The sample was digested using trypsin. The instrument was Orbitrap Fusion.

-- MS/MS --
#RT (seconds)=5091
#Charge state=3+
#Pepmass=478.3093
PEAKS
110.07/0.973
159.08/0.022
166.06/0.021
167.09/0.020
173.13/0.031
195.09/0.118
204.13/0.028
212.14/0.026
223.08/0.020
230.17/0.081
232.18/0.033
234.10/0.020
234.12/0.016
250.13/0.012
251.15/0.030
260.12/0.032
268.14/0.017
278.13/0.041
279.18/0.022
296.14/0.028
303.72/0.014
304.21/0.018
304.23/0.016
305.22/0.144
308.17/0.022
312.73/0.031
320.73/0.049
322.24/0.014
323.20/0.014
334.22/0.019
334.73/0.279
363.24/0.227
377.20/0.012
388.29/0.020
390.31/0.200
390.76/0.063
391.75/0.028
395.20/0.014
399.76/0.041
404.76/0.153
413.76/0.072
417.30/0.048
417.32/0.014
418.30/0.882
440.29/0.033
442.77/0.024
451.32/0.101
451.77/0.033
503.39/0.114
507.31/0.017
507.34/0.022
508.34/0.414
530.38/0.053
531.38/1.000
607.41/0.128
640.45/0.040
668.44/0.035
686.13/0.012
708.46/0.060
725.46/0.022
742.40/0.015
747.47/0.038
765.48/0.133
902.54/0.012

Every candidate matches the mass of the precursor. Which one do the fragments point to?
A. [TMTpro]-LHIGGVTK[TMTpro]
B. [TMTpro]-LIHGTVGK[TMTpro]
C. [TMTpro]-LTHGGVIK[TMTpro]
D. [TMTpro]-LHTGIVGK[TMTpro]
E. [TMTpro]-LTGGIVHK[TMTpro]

Candidate B: [TMTpro]-LIHGTVGK[TMTpro]. Count the b and y ions that match: 9 for A, 15 for B, 2 for C, 6 for D and 2 for E.

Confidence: almost certain
Annotated peaks: 110.07 is Imm-H, 159.08 is internal-GT, 167.09 is internal-HG-CO, 195.09 is internal-HG, 251.15 is internal-IH, 278.13 is internal-HGT-H2O, 296.14 is internal-HGT, 304.21 is y3++, 305.22 is cleaved tag, 308.17 is internal-IHG, 334.73 is b3++, 363.24 is b4++, 390.31 is a1, 395.20 is internal-HGTV, 404.76 is b5-H2O++, 413.76 is b5++, 418.30 is b1, 442.77 is y6-H2O++, 451.32 is y1, 451.77 is y6++, 503.39 is a2, 508.34 is y2, 531.38 is b2, 607.41 is y3, 640.45 is a3, 668.44 is b3, 708.46 is y4, 725.46 is b4, 747.47 is y5-H2O, 765.48 is y5, 902.54 is y6